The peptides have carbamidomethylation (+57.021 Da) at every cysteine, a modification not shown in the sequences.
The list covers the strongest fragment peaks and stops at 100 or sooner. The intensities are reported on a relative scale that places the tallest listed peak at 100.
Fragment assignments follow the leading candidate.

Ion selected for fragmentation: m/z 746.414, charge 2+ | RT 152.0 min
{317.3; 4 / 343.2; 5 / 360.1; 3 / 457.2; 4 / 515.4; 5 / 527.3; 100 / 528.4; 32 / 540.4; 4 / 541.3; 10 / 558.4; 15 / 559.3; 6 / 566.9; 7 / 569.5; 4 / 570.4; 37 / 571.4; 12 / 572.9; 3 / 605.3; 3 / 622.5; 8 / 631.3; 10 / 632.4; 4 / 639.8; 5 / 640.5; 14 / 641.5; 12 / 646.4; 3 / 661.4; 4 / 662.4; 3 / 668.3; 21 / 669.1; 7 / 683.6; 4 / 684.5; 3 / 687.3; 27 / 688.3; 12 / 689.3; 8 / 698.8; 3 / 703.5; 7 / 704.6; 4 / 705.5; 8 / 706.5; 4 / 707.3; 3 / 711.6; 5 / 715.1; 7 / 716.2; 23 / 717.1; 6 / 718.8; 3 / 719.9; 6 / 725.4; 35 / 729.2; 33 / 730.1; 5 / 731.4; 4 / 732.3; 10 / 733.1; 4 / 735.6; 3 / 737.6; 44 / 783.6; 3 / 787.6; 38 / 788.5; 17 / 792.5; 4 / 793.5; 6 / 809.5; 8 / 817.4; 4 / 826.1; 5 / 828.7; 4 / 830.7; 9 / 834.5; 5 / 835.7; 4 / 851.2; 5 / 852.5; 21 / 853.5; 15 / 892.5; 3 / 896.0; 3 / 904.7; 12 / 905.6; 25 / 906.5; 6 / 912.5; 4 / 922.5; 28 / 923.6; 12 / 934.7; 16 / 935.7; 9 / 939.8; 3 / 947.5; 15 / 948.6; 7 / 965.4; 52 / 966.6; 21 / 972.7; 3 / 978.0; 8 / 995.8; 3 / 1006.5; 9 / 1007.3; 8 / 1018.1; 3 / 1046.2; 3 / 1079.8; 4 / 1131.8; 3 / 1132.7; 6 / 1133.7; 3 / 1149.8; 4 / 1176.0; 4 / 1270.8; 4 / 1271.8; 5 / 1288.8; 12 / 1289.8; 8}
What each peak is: 317.3 [y3]; 343.2 [b3]; 457.2 [b4]; 527.3 [y5]; 528.4 [y5 13C]; 540.4 [b5-H2O]; 541.3 [b5-NH3]; 558.4 [b5]; 559.3 [b5 13C]; 640.5 [y6]; 687.3 [b6-H2O]; 705.5 [b6]; 706.5 [b6 13C]; 737.6 [prec-H2O 2+]; 787.6 [y7]; 788.5 [y7 13C]; 834.5 [b7-H2O]; 852.5 [b7]; 934.7 [y8]; 935.7 [y8 13C]; 947.5 [b8-H2O]; 965.4 [b8]; 966.6 [b8 13C]; 1131.8 [y10-H2O]; 1132.7 [y10-NH3]; 1133.7 [y10-NH3 13C]; 1149.8 [y10]; 1270.8 [b11-H2O]; 1271.8 [b11-NH3]; 1288.8 [b11]; 1289.8 [b11 13C]
Rank 1: (+43.01)-GIENTFFIPILGK (prob. 0.85)
Chemical formula: C71H110N16O19
Cleavages seen: 8 of 12
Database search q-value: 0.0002
Observed mass: 1490.813 Da

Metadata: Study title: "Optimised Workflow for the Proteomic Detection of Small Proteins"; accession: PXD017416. The sample material stems from Bacillus subtilis subsp. subtilis str. 168. Sample conditions: strain: 168 trp+; material: cells; extract: Lys-C digest; method: LTQ Orbitrap Elite, CID. Peptides were fragmented with CID. Fragment tolerance: 0.5 m/z.